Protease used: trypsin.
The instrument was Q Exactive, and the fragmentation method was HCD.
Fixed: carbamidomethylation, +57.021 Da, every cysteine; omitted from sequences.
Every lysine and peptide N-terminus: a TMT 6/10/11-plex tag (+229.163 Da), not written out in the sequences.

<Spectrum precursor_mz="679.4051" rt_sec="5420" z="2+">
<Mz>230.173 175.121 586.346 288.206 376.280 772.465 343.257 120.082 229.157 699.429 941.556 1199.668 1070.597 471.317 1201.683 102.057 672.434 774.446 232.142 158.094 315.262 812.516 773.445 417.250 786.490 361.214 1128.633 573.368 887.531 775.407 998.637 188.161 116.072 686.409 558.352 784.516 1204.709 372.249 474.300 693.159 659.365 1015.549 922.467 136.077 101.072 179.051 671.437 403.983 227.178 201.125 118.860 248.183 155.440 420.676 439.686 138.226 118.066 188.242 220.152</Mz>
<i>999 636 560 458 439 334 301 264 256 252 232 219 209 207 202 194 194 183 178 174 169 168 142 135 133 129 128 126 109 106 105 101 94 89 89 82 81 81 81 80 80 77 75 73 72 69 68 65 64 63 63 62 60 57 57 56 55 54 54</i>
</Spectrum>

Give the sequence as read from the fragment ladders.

The precursor m/z of 679.4051 at charge 2+ translates to a neutral mass of 1356.796 Da.

y ions: C-terminus first, starting mass water plus a proton (19.018):
y1 175.121: +156.103 = R
y2 288.206: +113.085 = L/I
y3 417.250: +129.044 = E
y? 772.465: +355.215 = a gap that this step does not resolve
y? 1015.549: +243.084 = a gap that may be D + Q, or E + N, or G + W (this step gives no order)
Remaining mass between the last y ion and MH+: 342.25 = L/I with the terminal +229.16

b series (read from the N-terminus; start 1.007, a proton):
b1 343.257: +342.250 = L/I with the terminal +229.16
b2 471.317: +128.060 = Q
b3 586.346: +115.029 = D
b4 699.429: +113.083 = L/I
b5 812.516: +113.087 = L/I
b6 941.556: +129.040 = E
b7 1070.597: +129.041 = E
From the final b ion to the full peptide (MH+, water subtracted): 269.20 = a gap that may be L/I + R (this step gives no order)

With a calculated mass of 1356.782 Da, LQDLIEEIR is the matched peptide. Telling L from I takes more than these masses.

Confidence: very strong
Ions assigned: imm. Q at 101.072, imm. E at 102.057, y1-NH3 at 158.094, y1 at 175.121, LI internal at 227.178, intact tag at 230.173, y2 at 288.206, a1 at 315.262, b1 at 343.257, y3 at 417.250, b2 at 471.317, a3 at 558.352, b3 at 586.346, a4 at 671.437, b4 at 699.429, y6 at 772.465, a5 at 784.516, b5 at 812.516, b6 at 941.556, y8 at 1015.549, b7 at 1070.597